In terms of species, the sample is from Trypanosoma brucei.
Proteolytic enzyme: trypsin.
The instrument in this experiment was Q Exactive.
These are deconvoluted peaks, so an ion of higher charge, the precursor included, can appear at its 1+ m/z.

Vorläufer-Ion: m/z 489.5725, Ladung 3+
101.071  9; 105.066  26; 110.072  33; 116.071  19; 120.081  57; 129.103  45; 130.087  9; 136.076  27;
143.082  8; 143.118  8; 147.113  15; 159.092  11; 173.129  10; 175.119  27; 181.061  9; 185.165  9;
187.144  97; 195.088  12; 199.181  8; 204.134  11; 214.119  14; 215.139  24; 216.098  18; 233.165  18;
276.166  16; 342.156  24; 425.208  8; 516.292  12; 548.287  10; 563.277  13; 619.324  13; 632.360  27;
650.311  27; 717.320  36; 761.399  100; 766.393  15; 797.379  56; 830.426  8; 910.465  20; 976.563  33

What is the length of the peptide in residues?
A total of 13 residues.

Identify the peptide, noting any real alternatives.
SQFGHIFSSAETR
Assignment confidence: confident, 99%
Other possibilities: none in contention

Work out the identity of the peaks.
101.071: imm(Q) | 110.072: imm(H) | 120.081: imm(F) | 175.119: y1 | 216.098: b2 | 276.166: y2 | 342.156: internal-FGH | 563.277: y5 | 650.311: y6 | 797.379: y7 | 910.465: y8